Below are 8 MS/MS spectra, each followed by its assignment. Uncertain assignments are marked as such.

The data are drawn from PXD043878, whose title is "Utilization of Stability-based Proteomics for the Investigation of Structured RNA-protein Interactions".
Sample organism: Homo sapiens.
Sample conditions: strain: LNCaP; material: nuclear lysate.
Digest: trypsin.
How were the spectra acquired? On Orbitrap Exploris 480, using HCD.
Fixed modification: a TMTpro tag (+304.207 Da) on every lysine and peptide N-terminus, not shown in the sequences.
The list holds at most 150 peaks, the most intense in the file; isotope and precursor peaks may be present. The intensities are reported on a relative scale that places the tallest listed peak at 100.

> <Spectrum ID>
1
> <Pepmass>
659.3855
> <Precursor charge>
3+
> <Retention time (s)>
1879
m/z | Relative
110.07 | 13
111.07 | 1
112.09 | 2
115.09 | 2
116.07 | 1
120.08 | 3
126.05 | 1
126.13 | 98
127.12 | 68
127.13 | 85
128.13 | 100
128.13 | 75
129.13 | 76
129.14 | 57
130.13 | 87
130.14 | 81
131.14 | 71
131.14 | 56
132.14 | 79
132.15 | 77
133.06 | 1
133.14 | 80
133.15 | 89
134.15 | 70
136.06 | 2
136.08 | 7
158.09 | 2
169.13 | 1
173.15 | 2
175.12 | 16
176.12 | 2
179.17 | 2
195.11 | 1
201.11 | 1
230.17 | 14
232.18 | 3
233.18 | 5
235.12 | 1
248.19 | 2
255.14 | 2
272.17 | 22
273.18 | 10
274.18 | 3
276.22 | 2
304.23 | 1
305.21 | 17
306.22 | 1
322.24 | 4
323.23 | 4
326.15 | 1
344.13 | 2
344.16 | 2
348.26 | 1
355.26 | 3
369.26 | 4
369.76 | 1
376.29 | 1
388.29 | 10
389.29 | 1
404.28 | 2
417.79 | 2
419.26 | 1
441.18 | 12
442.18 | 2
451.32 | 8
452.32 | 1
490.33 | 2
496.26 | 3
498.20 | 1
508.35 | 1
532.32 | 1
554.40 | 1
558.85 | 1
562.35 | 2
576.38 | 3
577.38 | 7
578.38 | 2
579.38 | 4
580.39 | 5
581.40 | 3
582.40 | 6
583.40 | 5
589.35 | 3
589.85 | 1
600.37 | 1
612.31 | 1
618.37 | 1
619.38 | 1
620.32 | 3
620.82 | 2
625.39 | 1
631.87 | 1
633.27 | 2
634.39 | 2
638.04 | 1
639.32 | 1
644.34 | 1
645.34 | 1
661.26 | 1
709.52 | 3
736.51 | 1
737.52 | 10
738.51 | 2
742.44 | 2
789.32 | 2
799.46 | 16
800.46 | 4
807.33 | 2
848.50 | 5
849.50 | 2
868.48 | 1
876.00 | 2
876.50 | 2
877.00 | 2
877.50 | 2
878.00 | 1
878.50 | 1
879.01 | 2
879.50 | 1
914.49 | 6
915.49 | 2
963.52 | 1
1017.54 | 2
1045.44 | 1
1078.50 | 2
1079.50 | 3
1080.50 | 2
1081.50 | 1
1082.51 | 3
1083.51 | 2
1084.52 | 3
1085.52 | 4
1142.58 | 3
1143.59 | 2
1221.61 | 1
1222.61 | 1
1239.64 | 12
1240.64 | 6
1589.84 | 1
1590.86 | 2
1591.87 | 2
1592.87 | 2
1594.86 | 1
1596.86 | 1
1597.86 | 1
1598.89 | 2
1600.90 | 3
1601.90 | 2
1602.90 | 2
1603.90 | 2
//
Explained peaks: 126.13 -> tag reporter; 127.12 -> tag reporter; 127.13 -> tag reporter; 128.13 -> tag reporter; 128.13 -> tag reporter; 129.13 -> tag reporter; 129.14 -> tag reporter; 130.13 -> tag reporter; 130.14 -> tag reporter; 131.14 -> tag reporter; 131.14 -> tag reporter; 132.14 -> tag reporter; 132.15 -> tag reporter; 133.14 -> tag reporter; 133.15 -> tag reporter; 134.15 -> tag reporter; 136.08 -> imm Y; 305.21 -> cleaved tag; 306.22 -> cleaved tag 13C; 326.15 -> PPM internal; 344.13 -> PMN[+0.9840] internal; 369.26 -> b1^2; 369.76 -> b1^2 13C; 417.79 -> b2^2; 441.18 -> PPMN[+0.9840] internal; 442.18 -> PPMN[+0.9840] internal 13C; 451.32 -> y1; 498.20 -> PPMN[+0.9840]G internal; 562.35 -> y2-NH3; 579.38 -> y2; 589.35 -> b5^2; 589.85 -> b5^2 13C; 620.32 -> y8^2; 620.82 -> y8^2 13C; 661.26 -> PPMN[+0.9840]GY internal; 709.52 -> a1; 737.52 -> b1; 738.51 -> b1 13C; 742.44 -> y3; 799.46 -> y4; 800.46 -> y4 13C; 914.49 -> y5; 915.49 -> y5 13C; 1142.58 -> y7; 1143.59 -> y7 13C; 1239.64 -> y8; 1240.64 -> y8 13C
Rank 1: KPPMN[+0.9840]GYQK
How sure: 99%
Backbone bonds with an ion: 7 of 8; Order taken from the database: P3-M4

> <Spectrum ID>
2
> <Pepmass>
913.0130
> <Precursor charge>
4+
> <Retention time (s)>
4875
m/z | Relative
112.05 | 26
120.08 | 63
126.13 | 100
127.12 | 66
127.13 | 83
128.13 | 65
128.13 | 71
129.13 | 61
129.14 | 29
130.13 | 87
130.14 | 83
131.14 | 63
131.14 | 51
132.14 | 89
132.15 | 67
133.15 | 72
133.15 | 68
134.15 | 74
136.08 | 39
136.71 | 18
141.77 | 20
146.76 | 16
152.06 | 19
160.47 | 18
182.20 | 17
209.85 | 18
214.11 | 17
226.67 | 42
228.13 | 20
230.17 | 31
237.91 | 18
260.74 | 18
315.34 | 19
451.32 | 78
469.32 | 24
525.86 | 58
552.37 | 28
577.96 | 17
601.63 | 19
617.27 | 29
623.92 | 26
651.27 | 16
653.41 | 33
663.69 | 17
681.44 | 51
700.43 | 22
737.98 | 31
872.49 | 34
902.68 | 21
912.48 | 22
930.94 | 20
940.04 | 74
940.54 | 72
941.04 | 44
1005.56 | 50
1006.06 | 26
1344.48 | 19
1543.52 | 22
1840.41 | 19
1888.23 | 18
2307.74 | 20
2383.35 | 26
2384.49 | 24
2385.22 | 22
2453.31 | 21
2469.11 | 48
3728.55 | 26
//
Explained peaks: 126.13 -> tag reporter; 127.12 -> tag reporter; 127.13 -> tag reporter; 128.13 -> tag reporter; 128.13 -> tag reporter; 129.13 -> tag reporter; 129.14 -> tag reporter; 130.13 -> tag reporter; 130.14 -> tag reporter; 131.14 -> tag reporter; 131.14 -> tag reporter; 132.14 -> tag reporter; 132.15 -> tag reporter; 133.15 -> tag reporter; 133.15 -> tag reporter; 134.15 -> tag reporter; 451.32 -> y1; 469.32 -> b3^2; 525.86 -> b4^2; 552.37 -> y2; 623.92 -> b6^2; 653.41 -> y3; 681.44 -> b7^2; 737.98 -> b8^2; 940.04 -> b12^2; 940.54 -> b12^2 13C; 941.04 -> b12^2 13C2; 1005.56 -> b13^2; 1006.06 -> b13^2 13C
Rank 1: KISIPVDISDSDMMLNIINSSITTK as its M+1 isotope
How sure: 60%
Other contenders: KISIPVDISDSDMMLN[+0.9840]IINSSITTK, probability 20%; KISIPVDISDSDMMLNIIN[+0.9840]SSITTK, probability 10%
Protein's organism: Homo sapiens

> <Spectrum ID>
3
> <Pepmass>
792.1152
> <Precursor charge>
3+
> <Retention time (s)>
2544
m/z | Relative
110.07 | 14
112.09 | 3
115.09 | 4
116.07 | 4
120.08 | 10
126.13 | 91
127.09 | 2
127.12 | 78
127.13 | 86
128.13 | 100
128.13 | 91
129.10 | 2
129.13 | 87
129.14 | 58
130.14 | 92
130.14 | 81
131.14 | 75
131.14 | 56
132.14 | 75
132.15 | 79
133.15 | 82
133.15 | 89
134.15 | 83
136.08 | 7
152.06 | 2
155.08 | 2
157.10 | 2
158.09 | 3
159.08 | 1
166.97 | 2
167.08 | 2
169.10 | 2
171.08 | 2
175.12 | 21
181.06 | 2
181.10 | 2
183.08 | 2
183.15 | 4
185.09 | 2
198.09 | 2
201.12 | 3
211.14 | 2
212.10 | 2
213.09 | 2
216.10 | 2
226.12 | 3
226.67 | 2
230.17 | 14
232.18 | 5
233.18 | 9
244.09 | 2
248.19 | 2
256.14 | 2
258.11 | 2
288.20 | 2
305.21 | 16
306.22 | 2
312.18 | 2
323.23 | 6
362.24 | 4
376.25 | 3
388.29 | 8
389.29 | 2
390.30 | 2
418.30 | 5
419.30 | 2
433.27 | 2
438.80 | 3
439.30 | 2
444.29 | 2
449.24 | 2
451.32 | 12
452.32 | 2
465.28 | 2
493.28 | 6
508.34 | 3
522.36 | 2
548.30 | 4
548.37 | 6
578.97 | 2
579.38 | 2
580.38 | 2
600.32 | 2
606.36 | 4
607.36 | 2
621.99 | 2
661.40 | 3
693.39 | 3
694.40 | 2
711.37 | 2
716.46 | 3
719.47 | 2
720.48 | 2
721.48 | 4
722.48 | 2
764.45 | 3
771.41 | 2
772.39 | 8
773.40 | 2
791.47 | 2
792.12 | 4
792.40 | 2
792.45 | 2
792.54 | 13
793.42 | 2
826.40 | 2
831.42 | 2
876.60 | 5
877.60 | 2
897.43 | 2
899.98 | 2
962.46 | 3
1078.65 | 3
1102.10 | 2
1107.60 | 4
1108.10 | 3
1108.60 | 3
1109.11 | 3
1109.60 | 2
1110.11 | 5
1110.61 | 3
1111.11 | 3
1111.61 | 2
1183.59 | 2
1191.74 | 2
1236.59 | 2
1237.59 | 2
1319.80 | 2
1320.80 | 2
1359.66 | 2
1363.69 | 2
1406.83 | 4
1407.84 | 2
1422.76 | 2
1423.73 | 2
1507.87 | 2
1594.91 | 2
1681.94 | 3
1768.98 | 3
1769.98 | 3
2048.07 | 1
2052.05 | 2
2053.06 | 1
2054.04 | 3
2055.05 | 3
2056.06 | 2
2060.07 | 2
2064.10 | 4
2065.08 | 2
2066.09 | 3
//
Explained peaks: 112.09 -> imm R-NH3; 126.13 -> tag reporter; 127.12 -> tag reporter; 127.13 -> tag reporter; 128.13 -> tag reporter; 128.13 -> tag reporter; 129.13 -> tag reporter; 129.14 -> tag reporter; 130.14 -> tag reporter; 130.14 -> tag reporter; 131.14 -> tag reporter; 131.14 -> tag reporter; 132.14 -> tag reporter; 132.15 -> tag reporter; 133.15 -> tag reporter; 133.15 -> tag reporter; 134.15 -> tag reporter; 158.09 -> y1-NH3; 175.12 -> y1; 198.09 -> SGA-H2O internal; 216.10 -> SGA internal; 288.20 -> y2; 305.21 -> cleaved tag; 306.22 -> cleaved tag 13C; 362.24 -> b1; 438.80 -> y5^2; 439.30 -> y5^2 13C; 444.29 -> y4; 465.28 -> a2; 493.28 -> b2; 606.36 -> b3; 607.36 -> b3 13C; 693.39 -> b4; 694.40 -> b4 13C; 792.12 -> prec^3; 792.45 -> prec^3 13C; 876.60 -> y5; 877.60 -> y5 13C; 1078.65 -> y7; 1183.59 -> b10; 1191.74 -> y8; 1319.80 -> y10; 1320.80 -> y10 13C; 1406.83 -> y11; 1407.84 -> y11 13C; 1507.87 -> y12; 1594.91 -> y13; 1681.94 -> y14; 1768.98 -> y15; 1769.98 -> y15 13C
Rank 1: GMLSSSTSGAISDKGVLR
How sure: 99%
Backbone bonds with an ion: 14 of 17; Protein's organism: Homo sapiens; Order taken from the database: G9-A10, S12-D13, G15-V16

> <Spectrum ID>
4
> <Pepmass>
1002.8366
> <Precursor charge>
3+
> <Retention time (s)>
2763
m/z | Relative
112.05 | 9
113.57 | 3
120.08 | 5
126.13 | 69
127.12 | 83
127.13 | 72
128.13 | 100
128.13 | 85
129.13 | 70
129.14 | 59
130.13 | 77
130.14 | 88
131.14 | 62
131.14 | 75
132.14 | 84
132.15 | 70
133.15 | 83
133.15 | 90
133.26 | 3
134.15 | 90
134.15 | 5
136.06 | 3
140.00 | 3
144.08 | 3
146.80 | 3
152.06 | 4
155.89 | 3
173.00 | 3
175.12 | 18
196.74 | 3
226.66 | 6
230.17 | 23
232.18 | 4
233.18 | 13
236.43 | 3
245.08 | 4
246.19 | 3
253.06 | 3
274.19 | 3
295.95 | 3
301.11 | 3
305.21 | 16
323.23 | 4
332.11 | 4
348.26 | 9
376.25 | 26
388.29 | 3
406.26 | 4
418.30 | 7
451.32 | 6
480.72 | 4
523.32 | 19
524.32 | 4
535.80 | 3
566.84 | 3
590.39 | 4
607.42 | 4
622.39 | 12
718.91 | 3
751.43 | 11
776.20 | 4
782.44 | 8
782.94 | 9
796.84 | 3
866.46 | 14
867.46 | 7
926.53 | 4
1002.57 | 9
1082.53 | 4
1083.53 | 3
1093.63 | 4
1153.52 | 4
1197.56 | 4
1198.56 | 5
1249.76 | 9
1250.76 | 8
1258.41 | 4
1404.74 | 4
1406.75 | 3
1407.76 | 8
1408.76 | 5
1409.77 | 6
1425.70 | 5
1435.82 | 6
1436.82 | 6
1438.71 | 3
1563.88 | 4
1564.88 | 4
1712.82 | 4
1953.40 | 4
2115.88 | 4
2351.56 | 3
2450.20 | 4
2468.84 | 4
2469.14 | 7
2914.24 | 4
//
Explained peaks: 120.08 -> imm F; 126.13 -> tag reporter; 127.12 -> tag reporter; 127.13 -> tag reporter; 128.13 -> tag reporter; 128.13 -> tag reporter; 129.13 -> tag reporter; 129.14 -> tag reporter; 130.13 -> tag reporter; 130.14 -> tag reporter; 131.14 -> tag reporter; 131.14 -> tag reporter; 132.14 -> tag reporter; 132.15 -> tag reporter; 133.15 -> tag reporter; 133.15 -> tag reporter; 134.15 -> tag reporter; 134.15 -> tag reporter; 175.12 -> y1; 301.11 -> DGAG internal; 305.21 -> cleaved tag; 332.11 -> EDS internal; 348.26 -> a1; 376.25 -> b1; 523.32 -> b2; 524.32 -> b2 13C; 590.39 -> y2-NH3; 607.42 -> y2; 622.39 -> b3; 751.43 -> b4; 782.44 -> y13^2; 782.94 -> y13^2 13C; 866.46 -> b5; 867.46 -> b5 13C; 1082.53 -> b7; 1083.53 -> b7 13C; 1197.56 -> b8; 1198.56 -> b8 13C; 1249.76 -> y9; 1250.76 -> y9 13C; 1435.82 -> y11; 1436.82 -> y11 13C; 1563.88 -> y13; 1564.88 -> y13 13C
Rank 1: AFVEDSEDEDGAGEGGSSLLQKR as its M+2 isotope
How sure: 99%
Backbone bonds with an ion: 12 of 22; Protein's organism: Homo sapiens; Order taken from the database: S6-E7, E9-D10, G11-A12, G13-E14, G15-Q21

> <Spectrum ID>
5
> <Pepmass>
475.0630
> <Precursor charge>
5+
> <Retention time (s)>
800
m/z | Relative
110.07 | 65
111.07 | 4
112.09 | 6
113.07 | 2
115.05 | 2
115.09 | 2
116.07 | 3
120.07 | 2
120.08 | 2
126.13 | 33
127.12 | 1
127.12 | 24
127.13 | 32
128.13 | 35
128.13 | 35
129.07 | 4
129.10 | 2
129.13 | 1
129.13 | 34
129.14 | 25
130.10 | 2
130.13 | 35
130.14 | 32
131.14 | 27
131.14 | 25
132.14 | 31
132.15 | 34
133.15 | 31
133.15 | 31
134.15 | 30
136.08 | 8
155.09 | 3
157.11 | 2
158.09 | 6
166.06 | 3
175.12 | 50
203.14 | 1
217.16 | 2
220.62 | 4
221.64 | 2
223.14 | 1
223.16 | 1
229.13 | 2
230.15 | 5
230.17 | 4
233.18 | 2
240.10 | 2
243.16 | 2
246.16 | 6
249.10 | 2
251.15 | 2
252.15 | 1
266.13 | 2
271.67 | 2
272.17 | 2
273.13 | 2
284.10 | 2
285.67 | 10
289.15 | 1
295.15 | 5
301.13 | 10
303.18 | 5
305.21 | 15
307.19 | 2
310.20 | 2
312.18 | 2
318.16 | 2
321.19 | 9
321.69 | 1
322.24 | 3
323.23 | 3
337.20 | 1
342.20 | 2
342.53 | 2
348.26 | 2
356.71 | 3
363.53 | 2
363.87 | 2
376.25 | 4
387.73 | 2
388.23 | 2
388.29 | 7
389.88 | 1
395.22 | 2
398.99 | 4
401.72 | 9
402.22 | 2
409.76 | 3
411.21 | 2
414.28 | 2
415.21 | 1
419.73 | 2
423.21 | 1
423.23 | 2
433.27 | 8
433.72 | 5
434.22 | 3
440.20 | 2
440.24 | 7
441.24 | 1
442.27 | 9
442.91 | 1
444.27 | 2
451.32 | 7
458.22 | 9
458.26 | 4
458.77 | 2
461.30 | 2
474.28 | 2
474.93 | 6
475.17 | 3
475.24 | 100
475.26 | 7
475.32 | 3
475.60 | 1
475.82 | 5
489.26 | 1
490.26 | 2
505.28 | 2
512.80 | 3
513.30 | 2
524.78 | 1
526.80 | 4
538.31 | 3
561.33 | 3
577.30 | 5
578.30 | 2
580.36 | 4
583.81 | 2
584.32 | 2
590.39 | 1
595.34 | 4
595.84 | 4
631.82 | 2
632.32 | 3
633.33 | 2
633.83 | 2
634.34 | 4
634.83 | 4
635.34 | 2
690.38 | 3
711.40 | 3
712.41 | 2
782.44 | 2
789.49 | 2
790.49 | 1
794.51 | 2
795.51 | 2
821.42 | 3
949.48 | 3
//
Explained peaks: 110.07 -> imm H; 111.07 -> imm H 13C; 112.09 -> imm R-NH3; 126.13 -> tag reporter; 127.12 -> tag reporter; 127.12 -> tag reporter; 127.13 -> tag reporter; 128.13 -> tag reporter; 128.13 -> tag reporter; 129.13 -> tag reporter; 129.13 -> tag reporter; 129.14 -> tag reporter; 130.13 -> tag reporter; 130.14 -> tag reporter; 131.14 -> tag reporter; 131.14 -> tag reporter; 132.14 -> tag reporter; 132.15 -> tag reporter; 133.15 -> tag reporter; 133.15 -> tag reporter; 134.15 -> tag reporter; 136.08 -> imm Y; 157.11 -> y1-H2O; 158.09 -> y1-NH3; 175.12 -> y1; 220.62 -> y3^2; 289.15 -> y4^2; 303.18 -> y2; 305.21 -> cleaved tag; 411.21 -> y6^2; 423.21 -> y3-NH3; 433.27 -> b1; 440.24 -> y3; 441.24 -> y3 13C; 561.33 -> b2; 577.30 -> y4; 578.30 -> y4 13C; 690.38 -> y5; 821.42 -> y6; 949.48 -> y7
Rank 1: QQQYKHQMLHHQR as its M+1 isotope
How sure: 99%
Backbone bonds with an ion: 9 of 12; Protein's organism: Homo sapiens; Order taken from the database: Q3-H6

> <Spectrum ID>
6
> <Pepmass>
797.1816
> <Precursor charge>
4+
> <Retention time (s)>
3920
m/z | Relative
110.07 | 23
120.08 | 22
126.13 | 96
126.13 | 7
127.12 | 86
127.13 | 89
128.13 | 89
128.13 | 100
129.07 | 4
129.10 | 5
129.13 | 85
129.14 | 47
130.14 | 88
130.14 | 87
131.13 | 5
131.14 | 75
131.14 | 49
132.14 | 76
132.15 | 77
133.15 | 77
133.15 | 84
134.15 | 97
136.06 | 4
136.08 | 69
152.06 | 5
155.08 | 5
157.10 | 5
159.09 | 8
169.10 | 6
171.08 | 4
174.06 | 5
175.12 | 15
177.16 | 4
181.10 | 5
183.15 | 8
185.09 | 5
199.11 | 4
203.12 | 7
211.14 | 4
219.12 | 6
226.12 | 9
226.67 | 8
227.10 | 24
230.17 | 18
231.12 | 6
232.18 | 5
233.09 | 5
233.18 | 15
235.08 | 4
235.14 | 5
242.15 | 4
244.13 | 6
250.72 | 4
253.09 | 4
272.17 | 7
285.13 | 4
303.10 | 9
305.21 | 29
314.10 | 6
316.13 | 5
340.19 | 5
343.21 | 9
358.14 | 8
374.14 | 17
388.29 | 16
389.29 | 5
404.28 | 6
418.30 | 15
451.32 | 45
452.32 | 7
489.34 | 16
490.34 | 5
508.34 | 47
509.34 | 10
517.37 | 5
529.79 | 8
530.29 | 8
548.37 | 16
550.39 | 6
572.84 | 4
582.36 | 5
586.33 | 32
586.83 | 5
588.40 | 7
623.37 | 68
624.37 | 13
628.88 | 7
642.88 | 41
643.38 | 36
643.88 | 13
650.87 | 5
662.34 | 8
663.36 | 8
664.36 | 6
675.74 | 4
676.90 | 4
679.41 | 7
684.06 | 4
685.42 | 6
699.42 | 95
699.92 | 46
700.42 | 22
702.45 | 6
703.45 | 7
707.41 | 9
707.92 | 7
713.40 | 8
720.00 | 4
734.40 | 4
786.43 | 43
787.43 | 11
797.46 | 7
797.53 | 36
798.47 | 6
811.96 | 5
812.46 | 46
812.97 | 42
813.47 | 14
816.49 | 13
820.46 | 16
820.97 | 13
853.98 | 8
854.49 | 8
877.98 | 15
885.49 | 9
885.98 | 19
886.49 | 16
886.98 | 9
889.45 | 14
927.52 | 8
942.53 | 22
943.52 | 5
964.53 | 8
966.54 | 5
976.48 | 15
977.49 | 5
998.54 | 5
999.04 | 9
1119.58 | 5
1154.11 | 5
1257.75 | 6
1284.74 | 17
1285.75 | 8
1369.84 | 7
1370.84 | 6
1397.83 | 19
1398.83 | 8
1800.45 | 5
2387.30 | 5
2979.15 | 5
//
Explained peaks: 110.07 -> imm H; 126.13 -> tag reporter; 126.13 -> tag reporter; 127.12 -> tag reporter; 127.13 -> tag reporter; 128.13 -> tag reporter; 128.13 -> tag reporter; 129.10 -> VG-CO internal; 129.13 -> tag reporter; 129.14 -> tag reporter; 130.14 -> tag reporter; 130.14 -> tag reporter; 131.13 -> tag reporter; 131.14 -> tag reporter; 131.14 -> tag reporter; 132.14 -> tag reporter; 132.15 -> tag reporter; 133.15 -> tag reporter; 133.15 -> tag reporter; 134.15 -> tag reporter; 136.08 -> imm Y; 157.10 -> VG internal; 183.15 -> LP-CO internal; 199.11 -> PE-CO internal; 203.12 -> MV-CO internal; 211.14 -> LP internal; 226.12 -> VGS-H2O internal; 227.10 -> PE internal; 231.12 -> MV internal; 235.08 -> SM[+15.9949] internal; 244.13 -> VGS internal; 305.21 -> cleaved tag; 340.19 -> LPE internal; 358.14 -> PEM internal; 451.32 -> y1; 452.32 -> y1 13C; 508.34 -> y2; 509.34 -> y2 13C; 529.79 -> b6^2; 530.29 -> b6^2 13C; 586.33 -> b7^2; 586.83 -> b7^2 13C; 623.37 -> y3; 624.37 -> y3 13C; 642.88 -> b8^2; 643.38 -> b8^2 13C; 643.88 -> b8^2 13C2; 699.42 -> b9^2; 699.92 -> b9^2 13C; 700.42 -> b9^2 13C2; 786.43 -> y4; 787.43 -> y4 13C; 812.46 -> b11^2; 812.97 -> b11^2 13C; 813.47 -> b11^2 13C2; 877.98 -> b12^2; 885.49 -> y5; 942.53 -> y6; 943.52 -> y6 13C; 1284.74 -> b8; 1285.75 -> b8 13C; 1369.84 -> a9; 1370.84 -> a9 13C; 1397.83 -> b9; 1398.83 -> b9 13C
Rank 1: THLRDMIILPEMVGSM[+15.9949]VGVYN[+0.9840]GK
How sure: 60%
Other contenders: THLRDMIILPEM[+15.9949]VGSMVGVYN[+0.9840]GK, probability 40%
Protein's organism: Homo sapiens

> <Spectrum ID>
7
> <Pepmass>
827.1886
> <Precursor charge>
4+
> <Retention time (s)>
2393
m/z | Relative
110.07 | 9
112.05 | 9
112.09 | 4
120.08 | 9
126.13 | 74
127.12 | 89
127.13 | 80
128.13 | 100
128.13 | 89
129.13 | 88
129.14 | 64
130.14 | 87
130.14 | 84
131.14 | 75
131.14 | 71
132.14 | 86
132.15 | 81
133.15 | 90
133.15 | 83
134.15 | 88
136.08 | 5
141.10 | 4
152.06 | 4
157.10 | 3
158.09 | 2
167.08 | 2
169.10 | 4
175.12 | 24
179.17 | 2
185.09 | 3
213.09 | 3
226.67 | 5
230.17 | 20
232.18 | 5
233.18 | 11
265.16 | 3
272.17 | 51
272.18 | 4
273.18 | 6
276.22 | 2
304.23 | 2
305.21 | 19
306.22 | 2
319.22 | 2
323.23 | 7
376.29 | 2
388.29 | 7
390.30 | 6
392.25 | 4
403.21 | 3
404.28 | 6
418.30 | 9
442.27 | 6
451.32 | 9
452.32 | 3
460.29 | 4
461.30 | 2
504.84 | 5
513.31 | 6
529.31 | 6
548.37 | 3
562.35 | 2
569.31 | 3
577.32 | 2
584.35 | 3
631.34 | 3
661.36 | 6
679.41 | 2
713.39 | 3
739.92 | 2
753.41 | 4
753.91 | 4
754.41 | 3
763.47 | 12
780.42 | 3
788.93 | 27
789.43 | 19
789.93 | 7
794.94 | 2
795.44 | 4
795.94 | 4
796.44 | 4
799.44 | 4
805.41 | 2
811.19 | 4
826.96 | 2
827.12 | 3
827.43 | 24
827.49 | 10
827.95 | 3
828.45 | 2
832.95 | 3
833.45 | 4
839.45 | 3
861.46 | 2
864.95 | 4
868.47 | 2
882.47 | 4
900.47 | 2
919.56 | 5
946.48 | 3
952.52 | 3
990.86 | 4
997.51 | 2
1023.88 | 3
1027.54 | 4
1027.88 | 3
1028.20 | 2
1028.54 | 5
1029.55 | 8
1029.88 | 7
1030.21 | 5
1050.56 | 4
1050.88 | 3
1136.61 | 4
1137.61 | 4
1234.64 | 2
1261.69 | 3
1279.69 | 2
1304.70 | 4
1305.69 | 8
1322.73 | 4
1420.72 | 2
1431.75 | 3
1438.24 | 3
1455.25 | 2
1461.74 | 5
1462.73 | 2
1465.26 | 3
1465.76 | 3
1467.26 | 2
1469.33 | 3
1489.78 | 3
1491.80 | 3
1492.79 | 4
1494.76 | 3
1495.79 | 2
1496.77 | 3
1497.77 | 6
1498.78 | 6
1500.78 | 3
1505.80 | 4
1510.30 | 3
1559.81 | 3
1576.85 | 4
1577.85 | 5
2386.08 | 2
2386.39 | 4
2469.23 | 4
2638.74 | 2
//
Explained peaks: 112.09 -> imm R-NH3; 126.13 -> tag reporter; 127.12 -> tag reporter; 127.13 -> tag reporter; 128.13 -> tag reporter; 128.13 -> tag reporter; 129.13 -> tag reporter; 129.14 -> tag reporter; 130.14 -> tag reporter; 130.14 -> tag reporter; 131.14 -> tag reporter; 131.14 -> tag reporter; 132.14 -> tag reporter; 132.15 -> tag reporter; 133.15 -> tag reporter; 133.15 -> tag reporter; 134.15 -> tag reporter; 158.09 -> y1-NH3; 175.12 -> y1; 272.17 -> y2; 273.18 -> y2 13C; 305.21 -> cleaved tag; 306.22 -> cleaved tag 13C; 390.30 -> a1; 418.30 -> b1; 577.32 -> y10^2; 661.36 -> y12^2; 753.41 -> y14^2; 753.91 -> y14^2 13C; 754.41 -> y14^2 13C2; 788.93 -> y15^2; 789.43 -> y15^2 13C; 789.93 -> y15^2 13C2; 799.44 -> y6; 839.45 -> y7-NH3; 864.95 -> b10^2; 900.47 -> b11^2; 946.48 -> y18^2; 952.52 -> y8-NH3; 1136.61 -> y10-NH3; 1137.61 -> y10-NH3 13C; 1304.70 -> y12-NH3; 1305.69 -> y12-NH3 13C; 1505.80 -> y14; 1559.81 -> y15-NH3; 1576.85 -> y15; 1577.85 -> y15 13C
Rank 1: IGEKM[+15.9949]ETEADAPSPAPSLGERLEPR as its M+1 isotope
How sure: 90%
Backbone bonds with an ion: 9 of 24; Protein's organism: Homo sapiens; Order taken from the database: G2-T7, E8-D10, P12-S13, P14-A15, P16-G19, E20-E23

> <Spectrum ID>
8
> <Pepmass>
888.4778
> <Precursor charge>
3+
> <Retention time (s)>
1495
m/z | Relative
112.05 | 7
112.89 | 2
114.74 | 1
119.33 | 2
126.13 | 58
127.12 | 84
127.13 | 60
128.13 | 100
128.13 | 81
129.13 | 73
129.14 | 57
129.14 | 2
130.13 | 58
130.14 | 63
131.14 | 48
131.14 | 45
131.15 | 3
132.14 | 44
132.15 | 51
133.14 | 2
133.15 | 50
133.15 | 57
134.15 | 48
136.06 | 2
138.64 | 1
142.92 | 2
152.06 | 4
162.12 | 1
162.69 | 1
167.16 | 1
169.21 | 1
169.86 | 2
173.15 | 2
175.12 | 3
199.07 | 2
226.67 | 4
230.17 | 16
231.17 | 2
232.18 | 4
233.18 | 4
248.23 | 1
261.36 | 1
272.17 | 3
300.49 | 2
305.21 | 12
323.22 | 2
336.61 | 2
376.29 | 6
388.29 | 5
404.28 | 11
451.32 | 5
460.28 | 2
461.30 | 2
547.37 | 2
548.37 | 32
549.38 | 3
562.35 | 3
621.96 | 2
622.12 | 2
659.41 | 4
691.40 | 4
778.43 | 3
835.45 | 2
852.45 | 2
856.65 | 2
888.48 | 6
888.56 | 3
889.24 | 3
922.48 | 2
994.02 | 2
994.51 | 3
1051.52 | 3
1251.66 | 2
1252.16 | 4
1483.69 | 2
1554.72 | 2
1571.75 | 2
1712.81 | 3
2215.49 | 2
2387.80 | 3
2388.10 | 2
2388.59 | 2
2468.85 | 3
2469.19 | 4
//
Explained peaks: 126.13 -> tag reporter; 127.12 -> tag reporter; 127.13 -> tag reporter; 128.13 -> tag reporter; 128.13 -> tag reporter; 129.13 -> tag reporter; 129.14 -> tag reporter; 129.14 -> tag reporter; 130.13 -> tag reporter; 130.14 -> tag reporter; 131.14 -> tag reporter; 131.14 -> tag reporter; 131.15 -> tag reporter; 132.14 -> tag reporter; 132.15 -> tag reporter; 133.14 -> tag reporter; 133.15 -> tag reporter; 133.15 -> tag reporter; 134.15 -> tag reporter; 305.21 -> cleaved tag; 376.29 -> a1; 404.28 -> b1; 451.32 -> y1; 461.30 -> b2; 548.37 -> y2; 549.38 -> y2 13C; 562.35 -> b3; 659.41 -> y3-H2O; 691.40 -> b4; 778.43 -> b5; 835.45 -> b6; 888.48 -> prec^3; 922.48 -> b7; 994.02 -> b15^2; 1051.52 -> b8; 1483.69 -> b13; 1554.72 -> b14
Rank 1: VGTESGSESGSSNAKEPK
How sure: 99%
Backbone bonds with an ion: 13 of 17; Protein's organism: Homo sapiens; Order taken from the database: S9-N13